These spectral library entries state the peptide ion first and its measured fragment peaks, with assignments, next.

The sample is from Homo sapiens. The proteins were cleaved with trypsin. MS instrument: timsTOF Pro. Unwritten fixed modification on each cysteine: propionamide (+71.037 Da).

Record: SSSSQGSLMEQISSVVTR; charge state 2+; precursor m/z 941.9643
276.168 190 y2 | 345.151 79 | 375.234 154 y3 | 459.183 67 b5-H2O | 476.199 102 | 477.194 160 b5 | 534.215 102 b6 | 561.333 156 y5 |
585.224 78 | 589.281 154 | 603.240 113 b7-H2O | 636.305 95 | 648.369 374 y6 | 707.349 331 | 716.321 153 b8-H2O | 734.328 144 b8 |
761.449 224 y7 | 820.431 112 | 889.513 224 y8 | 891.470 162 | 992.518 220 | 994.410 81 b10 | 1018.549 261 y9 | 1093.567 75 |
1094.570 83 | 1149.589 374 y10 | 1207.604 70 | 1262.667 123 y11 | 1277.615 77 | 1280.670 141 | 1294.630 245 | 1349.701 108 y12 |
1406.727 229 y13 | 1534.773 108 y14 | 1708.847 79 y16 | 1713.816 90 | 1846.897 181 | 1864.896 322 | 1882.823 143 | 1882.916 1000 parent
Estimated probability: 99%